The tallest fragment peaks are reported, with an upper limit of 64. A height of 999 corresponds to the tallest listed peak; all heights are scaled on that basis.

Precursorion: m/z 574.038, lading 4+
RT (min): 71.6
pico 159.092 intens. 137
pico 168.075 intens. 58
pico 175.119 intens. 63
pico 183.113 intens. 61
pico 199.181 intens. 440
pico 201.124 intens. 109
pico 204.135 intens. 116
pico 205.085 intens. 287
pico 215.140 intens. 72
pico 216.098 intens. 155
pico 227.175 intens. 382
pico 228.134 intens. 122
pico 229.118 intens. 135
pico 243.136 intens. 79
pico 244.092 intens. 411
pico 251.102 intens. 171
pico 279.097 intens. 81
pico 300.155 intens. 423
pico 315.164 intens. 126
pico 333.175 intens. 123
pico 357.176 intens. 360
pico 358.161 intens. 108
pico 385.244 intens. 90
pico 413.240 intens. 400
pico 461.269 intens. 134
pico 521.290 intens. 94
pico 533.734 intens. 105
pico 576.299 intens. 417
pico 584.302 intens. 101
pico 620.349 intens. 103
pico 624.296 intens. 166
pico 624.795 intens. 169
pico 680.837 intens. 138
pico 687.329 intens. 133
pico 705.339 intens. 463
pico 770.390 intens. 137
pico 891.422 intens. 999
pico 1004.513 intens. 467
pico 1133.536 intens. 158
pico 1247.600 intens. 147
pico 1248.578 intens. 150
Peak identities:
204.135  y2
333.175  y3
461.269  y4
576.299  y5
705.339  y6
891.422  y7
1004.513  y8
1133.536  y9
1247.600  y10
624.296  y10^2
680.837  y11^2
227.175  b2
413.240  b4
770.390  b7
315.164  y3-H2O
687.329  y6-H2O
199.181  a2
385.244  a4
201.124  int(DL-CO)
215.140  int(LE-CO)
216.098  int(NE-CO)
228.134  int(LN)
229.118  int(DL)
243.136  int(LE)
244.092  int(NE)
251.102  int(DY-CO)
279.097  int(DY)
300.155  int(LAD)
357.176  int(LNE)
358.161  int(DLE)
159.092  Imm-W
624.795  y10^2 isotope
Match: ILADLEDYLNELWEDKEGK
Confidence in the match: very strong
Chemical formula: C103H157N23O36
Share of listed intensity explained: 88%
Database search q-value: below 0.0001
Precursor neutral mass: 2292.123 Da

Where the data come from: Derived from Homo sapiens. Conditions of this sample: strain: HEK293T; material: cells; treatment: paclitaxel (mitotic arrest); time: mitosis; medium: DMEM with 10% fetal bovine serum; extract: anti-FLAG immunoprecipitation, in-gel digest. Digestion: trypsin. Spectra were acquired by HCD fragmentation; the instrument was Q Exactive HF.